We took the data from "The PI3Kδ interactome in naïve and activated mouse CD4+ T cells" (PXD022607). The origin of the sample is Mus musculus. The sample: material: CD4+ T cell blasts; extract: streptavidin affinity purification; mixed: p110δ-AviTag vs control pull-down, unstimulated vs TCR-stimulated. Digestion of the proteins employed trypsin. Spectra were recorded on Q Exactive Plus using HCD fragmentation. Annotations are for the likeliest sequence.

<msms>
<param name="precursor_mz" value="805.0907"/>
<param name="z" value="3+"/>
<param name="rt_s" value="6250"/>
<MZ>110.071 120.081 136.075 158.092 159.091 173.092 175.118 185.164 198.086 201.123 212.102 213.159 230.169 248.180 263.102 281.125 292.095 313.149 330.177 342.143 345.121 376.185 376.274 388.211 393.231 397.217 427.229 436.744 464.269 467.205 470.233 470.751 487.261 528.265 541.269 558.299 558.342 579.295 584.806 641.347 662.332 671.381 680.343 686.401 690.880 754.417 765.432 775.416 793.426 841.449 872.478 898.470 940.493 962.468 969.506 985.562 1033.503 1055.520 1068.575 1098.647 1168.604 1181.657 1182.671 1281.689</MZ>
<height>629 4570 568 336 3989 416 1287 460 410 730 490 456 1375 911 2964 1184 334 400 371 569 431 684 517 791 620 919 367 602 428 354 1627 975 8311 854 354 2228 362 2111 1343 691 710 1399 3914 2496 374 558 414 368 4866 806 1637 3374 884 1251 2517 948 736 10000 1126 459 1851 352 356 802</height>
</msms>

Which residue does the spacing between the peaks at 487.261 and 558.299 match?
The observed gap, 71.038, agrees with the residue mass of alanine (A), 71.037.

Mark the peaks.
y1 (175.118); y5 (487.261); y6 (558.299); y7 (671.381); y10 (962.468); y11 (1033.503); b1 (393.231); b2 (464.269); b3 (579.295); b4 (680.343); b5 (793.426); b6 (940.493); b7 (1055.520); b8 (1168.604); b9 (1281.689); y1-NH3 (158.092); y5-NH3 (470.233); y6-NH3 (541.269); y8-CH4SO (754.417); y9-CH4SO (841.449); y10-CH4SO (898.470); y11-CH4SO (969.506); y12-CH4SO (1068.575); y13-CH4SO (1181.657); b4-H2O (662.332); b5-H2O (775.416); a5 (765.432); int. LV-CO (185.164); int. PGG (212.102); int. LV (213.159); int. FD (263.102); int. GSM(ox) (292.095); int. PGGT (313.149); int. LFD (376.185); immonium F (120.081); immonium Y (136.075); cleaved tag (230.169); y13-CH4SO M+1 (1182.671)

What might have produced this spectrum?
(tmt)-YADTLFDILVAGSM(ox)LAPGGTR - 99%